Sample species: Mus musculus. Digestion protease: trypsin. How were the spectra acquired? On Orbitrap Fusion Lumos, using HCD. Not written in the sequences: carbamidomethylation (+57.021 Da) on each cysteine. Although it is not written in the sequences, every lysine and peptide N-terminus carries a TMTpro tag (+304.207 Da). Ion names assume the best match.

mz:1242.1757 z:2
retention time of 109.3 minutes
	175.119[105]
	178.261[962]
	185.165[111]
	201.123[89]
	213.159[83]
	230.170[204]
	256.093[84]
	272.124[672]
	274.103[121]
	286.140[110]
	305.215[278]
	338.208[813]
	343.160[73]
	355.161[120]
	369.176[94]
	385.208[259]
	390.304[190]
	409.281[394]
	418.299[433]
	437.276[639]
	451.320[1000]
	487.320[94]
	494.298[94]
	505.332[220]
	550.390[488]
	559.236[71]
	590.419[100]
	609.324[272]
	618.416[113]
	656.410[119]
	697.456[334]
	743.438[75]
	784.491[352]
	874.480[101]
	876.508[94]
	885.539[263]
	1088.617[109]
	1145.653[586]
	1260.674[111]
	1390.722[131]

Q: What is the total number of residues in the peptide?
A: A total of 20 residues.

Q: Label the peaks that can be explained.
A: b1 = 418.299 | cleaved tag = 305.215 | y11 2+ = 609.324 | b2 = 505.332 | a1 = 390.304 | y6 = 656.410 | b3 = 618.416 | y10 = 1088.617 | y1 = 175.119 | y8 = 874.480 | a3 = 590.419 | b2-H2O = 487.320 | b6 = 876.508 | y7 = 743.438

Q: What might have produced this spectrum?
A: LSISGNYNLETLMSPLGITR
How sure: confident, 99%

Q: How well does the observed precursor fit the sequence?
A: Compared with the calculated m/z (1242.1786), the error amounts to -2.3 ppm.

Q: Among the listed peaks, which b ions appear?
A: b1, b2, b3 and b6.

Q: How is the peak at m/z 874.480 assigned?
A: m/z 874.480 represents y8, namely the last 8 residues (MSPLGITR), charge 1+.